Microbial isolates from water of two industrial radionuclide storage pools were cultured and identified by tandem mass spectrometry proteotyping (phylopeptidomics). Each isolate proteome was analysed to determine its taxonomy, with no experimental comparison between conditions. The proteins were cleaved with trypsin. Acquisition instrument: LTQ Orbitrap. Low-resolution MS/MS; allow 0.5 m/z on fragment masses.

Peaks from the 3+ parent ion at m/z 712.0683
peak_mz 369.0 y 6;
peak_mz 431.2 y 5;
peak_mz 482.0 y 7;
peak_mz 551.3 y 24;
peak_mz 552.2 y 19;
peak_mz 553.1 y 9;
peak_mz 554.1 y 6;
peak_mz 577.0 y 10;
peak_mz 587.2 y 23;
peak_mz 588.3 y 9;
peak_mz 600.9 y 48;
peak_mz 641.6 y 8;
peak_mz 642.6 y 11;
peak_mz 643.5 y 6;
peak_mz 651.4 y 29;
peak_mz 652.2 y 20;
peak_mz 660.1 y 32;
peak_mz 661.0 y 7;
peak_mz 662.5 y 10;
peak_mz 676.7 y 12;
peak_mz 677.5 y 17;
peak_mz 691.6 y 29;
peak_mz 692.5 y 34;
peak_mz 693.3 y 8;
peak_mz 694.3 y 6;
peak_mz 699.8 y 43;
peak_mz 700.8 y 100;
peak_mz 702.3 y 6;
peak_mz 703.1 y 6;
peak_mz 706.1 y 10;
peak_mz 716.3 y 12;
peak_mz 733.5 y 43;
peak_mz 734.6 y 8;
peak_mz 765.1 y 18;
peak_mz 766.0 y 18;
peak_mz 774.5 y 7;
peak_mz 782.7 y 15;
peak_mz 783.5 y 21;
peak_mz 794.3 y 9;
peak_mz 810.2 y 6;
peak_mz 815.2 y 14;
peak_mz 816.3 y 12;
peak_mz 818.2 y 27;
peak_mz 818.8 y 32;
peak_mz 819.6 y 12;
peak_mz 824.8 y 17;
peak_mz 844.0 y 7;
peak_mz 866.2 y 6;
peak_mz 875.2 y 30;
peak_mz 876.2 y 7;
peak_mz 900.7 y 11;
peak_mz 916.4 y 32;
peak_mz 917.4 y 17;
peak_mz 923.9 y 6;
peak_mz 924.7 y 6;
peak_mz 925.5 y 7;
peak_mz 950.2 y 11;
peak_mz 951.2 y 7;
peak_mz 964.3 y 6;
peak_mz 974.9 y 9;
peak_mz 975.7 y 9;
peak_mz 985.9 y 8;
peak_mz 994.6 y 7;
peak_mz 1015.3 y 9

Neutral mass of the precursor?
The neutral mass is 2133.183 Da, from (m/z − 1.00728) × 3.

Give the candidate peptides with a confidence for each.
QGTVLAVLAEHVTVEGVNVAK, probability 0.99

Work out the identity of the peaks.
y4 = 431.2 | y6 +GV = 587.2 | y7 +E = 716.3 | y8 +V = 815.2 | y9 +T = 916.4 | y10 +V = 1015.3 | y11++ +H = 577.0 | y12++ +E = 641.6 | y13++ +A = 676.7 | y14++ +L = 733.5 | y16++ +AV = 818.8 | y17++ +L = 875.2 | y18++ +V = 924.7 | y19++ +T = 974.9 | b13++ = 660.1 | b4-NH3 = 369.0 | b5-NH3 = 482.0 | b11-H2O++ = 551.3 | b12-H2O++ = 600.9 | b14-H2O++ = 700.8 | b13-H2O++ or b7-H2O = 651.4 | p-H2O+++ = 706.1 | y6 isotope = 588.3 | y9 isotope = 917.4

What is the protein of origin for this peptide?
Large ribosomal subunit protein uL24 (rplX, B2UEK8, Ralstonia pickettii), residues 21 to 41.

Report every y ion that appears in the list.
y4, y6, y7, y8, y9, y10, y11, y12, y13, y14, y16, y17, y18 and y19.